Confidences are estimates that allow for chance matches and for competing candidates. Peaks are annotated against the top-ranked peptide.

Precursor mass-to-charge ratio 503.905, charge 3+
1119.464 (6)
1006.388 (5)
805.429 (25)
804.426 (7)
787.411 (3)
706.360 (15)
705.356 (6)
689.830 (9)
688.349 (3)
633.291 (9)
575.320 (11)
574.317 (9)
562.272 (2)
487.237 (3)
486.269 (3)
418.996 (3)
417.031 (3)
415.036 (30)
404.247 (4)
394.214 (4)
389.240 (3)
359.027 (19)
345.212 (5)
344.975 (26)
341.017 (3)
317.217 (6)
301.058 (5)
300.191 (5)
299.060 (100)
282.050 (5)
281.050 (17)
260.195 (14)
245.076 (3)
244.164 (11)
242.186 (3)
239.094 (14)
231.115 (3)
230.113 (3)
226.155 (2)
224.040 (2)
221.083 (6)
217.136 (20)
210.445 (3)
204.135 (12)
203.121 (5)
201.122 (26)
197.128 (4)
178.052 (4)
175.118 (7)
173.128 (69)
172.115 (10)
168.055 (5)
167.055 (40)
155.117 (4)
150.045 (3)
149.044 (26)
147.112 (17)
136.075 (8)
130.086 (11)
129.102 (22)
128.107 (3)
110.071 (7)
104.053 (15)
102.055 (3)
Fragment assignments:
mz,ion
147.112,y1
260.195,y2
389.240,y3
633.291,y11++
689.830,y12++
129.102,y1-H2O
130.086,y1-NH3
242.186,y2-H2O
217.136,a2
102.055,imm. E
104.053,imm. M
Peptide matches:
1. MIDRDQSGSMELK (confidence 0.90)
Modifications: none
Elemental formula: C60H104N18O23S2
Bond coverage: 5 of 12
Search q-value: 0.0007
Observed mass: 1508.693 Da
Order taken from the database: D3-M10

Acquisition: The digest was prepared with trypsin. Tandem mass spectra were obtained on Q Exactive HF.